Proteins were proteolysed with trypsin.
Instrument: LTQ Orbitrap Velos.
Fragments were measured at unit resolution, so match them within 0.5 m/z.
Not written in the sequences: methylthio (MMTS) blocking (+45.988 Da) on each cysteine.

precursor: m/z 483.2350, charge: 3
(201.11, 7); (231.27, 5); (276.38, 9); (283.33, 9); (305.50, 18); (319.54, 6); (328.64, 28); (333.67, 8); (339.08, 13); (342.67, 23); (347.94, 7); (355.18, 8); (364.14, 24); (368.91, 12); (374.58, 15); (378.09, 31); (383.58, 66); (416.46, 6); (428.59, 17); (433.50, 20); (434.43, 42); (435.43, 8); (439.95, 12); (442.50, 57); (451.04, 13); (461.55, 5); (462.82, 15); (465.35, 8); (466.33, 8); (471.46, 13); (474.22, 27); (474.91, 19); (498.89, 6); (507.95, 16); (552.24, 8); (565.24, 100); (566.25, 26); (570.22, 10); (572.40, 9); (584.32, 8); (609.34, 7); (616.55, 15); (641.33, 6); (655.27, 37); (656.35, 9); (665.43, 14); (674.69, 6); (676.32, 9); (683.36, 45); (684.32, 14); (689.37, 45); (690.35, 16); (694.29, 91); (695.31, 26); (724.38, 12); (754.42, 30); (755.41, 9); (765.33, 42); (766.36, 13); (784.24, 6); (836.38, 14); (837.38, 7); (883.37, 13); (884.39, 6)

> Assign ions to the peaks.
201.11: y2-NH3, 231.27: b2, 283.33: y5(2+), 342.67: b6(2+), 347.94: y6(2+), 368.91: b7-H2O(2+), 378.09: b7(2+), 383.58: y7(2+), 439.95: y8(2+), 442.50: b8(2+), 498.89: b9-H2O(2+), 507.95: b9(2+), 552.24: b5-H2O, 565.24: y5, 566.25: y5 iso1, 570.22: b5, 572.40: b10(2+), 609.34: y11(2+), 674.69: y12(2+), 676.32: y6-H2O, 683.36: b6, 684.32: b6 iso1, 694.29: y6, 695.31: y6 iso1, 754.42: b7, 755.41: b7 iso1, 765.33: y7, 766.36: y7 iso1, 883.37: b8, 884.39: b8 iso1

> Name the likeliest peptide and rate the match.
  VMHTTLAEMESAK - 0.99

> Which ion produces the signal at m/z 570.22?
That's b5 at m/z 570.22, in other words the first 5 residues (VMHTT), charge 1+.

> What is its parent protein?
NADH dehydrogenase [ubiquinone] 1 beta subcomplex subunit 7 (BEMITA_LOCUS312, A0A9P0EYF4), residues 37 to 49.